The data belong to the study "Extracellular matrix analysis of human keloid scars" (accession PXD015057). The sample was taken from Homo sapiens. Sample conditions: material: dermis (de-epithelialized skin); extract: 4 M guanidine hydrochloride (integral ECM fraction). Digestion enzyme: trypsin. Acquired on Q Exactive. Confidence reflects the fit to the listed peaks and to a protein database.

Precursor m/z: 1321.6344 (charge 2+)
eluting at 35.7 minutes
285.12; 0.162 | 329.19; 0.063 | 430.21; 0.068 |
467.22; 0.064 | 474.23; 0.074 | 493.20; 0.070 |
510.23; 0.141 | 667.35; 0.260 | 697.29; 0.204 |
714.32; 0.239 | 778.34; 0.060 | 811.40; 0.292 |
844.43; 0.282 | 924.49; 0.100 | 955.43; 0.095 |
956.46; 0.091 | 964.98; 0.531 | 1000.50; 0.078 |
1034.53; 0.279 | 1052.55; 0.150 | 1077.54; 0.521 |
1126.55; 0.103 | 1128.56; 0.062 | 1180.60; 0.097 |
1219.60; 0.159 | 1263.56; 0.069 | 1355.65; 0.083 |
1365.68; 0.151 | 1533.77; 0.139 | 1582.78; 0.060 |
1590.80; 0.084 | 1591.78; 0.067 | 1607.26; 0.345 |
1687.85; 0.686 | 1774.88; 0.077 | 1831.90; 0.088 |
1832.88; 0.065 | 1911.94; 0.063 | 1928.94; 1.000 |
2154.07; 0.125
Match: GFP[Oxidation]GNPGAPGSPGPAGQQGAIGSP[Oxidation]GPAGPR
Probability: 65%
Ions assigned: y19 = 1687.85 | y22++ = 964.98 | y25++ = 1077.54 | y9 = 811.40 | y19++ = 844.43 | y12-H2O = 1034.53 | y7 = 667.35 | b8 = 714.32 | b8-NH3 = 697.29 | int(P[Oxidation]GN) = 285.12 | y28++ = 1219.60 | y15 = 1365.68 | y12 = 1052.55 | int(P[Oxidation]GNPGA) = 510.23 | y17 = 1533.77 | y25 = 2154.07 | y10 = 924.49 | y13 = 1180.60 | b11 = 955.43 | y22-NH3++ = 956.46 | y18 = 1590.80 | y23++ = 1000.50 | y20 = 1774.88 | int(PGAPGS) = 467.22 | y22-NH3 = 1911.94 | y3 = 329.19